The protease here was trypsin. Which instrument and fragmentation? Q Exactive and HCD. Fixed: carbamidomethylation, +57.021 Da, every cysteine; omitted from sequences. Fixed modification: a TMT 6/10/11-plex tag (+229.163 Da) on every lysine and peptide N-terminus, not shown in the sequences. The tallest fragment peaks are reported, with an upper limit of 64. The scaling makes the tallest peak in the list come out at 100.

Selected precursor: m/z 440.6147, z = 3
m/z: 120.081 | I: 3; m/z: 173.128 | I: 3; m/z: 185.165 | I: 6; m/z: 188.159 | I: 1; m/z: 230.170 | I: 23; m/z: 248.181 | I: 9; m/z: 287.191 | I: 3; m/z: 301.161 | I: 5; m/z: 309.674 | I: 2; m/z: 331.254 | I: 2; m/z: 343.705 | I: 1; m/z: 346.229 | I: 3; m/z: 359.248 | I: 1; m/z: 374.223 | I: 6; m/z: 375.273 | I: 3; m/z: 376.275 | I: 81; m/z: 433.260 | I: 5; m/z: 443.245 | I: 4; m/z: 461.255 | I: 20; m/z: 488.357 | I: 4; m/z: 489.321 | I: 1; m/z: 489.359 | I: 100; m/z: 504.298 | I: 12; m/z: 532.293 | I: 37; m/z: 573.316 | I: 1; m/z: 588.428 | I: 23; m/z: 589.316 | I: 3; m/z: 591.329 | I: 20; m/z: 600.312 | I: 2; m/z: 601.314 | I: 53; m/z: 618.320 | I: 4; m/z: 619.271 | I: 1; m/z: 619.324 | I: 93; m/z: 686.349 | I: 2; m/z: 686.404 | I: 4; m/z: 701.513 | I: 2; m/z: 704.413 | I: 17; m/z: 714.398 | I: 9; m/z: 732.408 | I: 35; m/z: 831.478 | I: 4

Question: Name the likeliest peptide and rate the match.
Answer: GSSASLVLK
Confidence: 99%
Competing matches: nothing close

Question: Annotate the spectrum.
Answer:
ion	m/z
cleaved tag	230.170
b1	287.191
a2	346.229
y1-NH3	359.248
b2	374.223
y1	376.275
a3	433.260
b3-H2O	443.245
b3	461.255
y2	489.359
a4	504.298
b4	532.293
y3	588.428
a5	591.329
b5-H2O	601.314
b5	619.324
y4	701.513
a6	704.413
b6-H2O	714.398
b6	732.408
b7	831.478

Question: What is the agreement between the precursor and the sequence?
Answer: Theoretical m/z 440.6148; mass error -0.2 ppm.